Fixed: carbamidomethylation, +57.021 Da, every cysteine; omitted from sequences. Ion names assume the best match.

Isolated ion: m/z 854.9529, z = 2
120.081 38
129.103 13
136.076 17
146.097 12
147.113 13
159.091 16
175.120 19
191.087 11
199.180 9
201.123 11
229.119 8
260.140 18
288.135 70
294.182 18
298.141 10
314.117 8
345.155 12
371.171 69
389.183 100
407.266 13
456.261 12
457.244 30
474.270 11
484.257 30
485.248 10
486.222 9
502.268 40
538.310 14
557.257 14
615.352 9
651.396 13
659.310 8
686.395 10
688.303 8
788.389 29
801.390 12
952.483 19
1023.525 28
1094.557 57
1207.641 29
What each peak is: 147.113 [y(1)] | 294.182 [y(2)] | 407.266 [y(3)] | 538.310 [y(4)] | 651.396 [y(5)] | 952.483 [y(8)] | 1023.525 [y(9)] | 1094.557 [y(10)] | 1207.641 [y(11)] | 288.135 [b(2)] | 389.183 [b(3)] | 502.268 [b(4)] | 615.352 [b(5)] | 686.395 [b(6)] | 129.103 [y(1)-H2O] | 371.171 [b(3)-H2O] | 484.257 [b(4)-H2O] | 146.097 [a(1)] | 260.140 [a(2)] | 474.270 [a(4)] | 201.123 [internal DL-CO] | 229.119 [internal DL] | 120.081 [Imm-F]
Interpretation: [Delta:H(2)C(2)]-FNTLLAAADDLMLFK (fairly confident)
Modifications: an acetaldehyde adduct on the N-terminus; Mass error: +0.4 ppm; Share of listed intensity explained: 73%; Protein: Glutamine synthetase (glnA3, A0ABY3Z7X3); Position in protein: 223-237; Species: Streptomyces rimosus; Observed mass: 1707.891 Da; Order not fixed by the main ion series: F1-N2, A8-D10

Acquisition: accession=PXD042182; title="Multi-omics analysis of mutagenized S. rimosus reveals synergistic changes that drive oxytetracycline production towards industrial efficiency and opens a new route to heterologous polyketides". The sample under study is from Streptomyces rimosus subsp. rimosus. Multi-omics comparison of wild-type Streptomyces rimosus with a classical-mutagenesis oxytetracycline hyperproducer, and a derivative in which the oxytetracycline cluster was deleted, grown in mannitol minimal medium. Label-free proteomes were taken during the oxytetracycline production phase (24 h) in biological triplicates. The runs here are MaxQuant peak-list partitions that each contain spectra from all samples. Sample details: material: cells. Proteins were subjected to digestion with trypsin. Instrument of acquisition: Q Exactive HF. Fragments with a clear isotope pattern were recalculated as singly charged ions.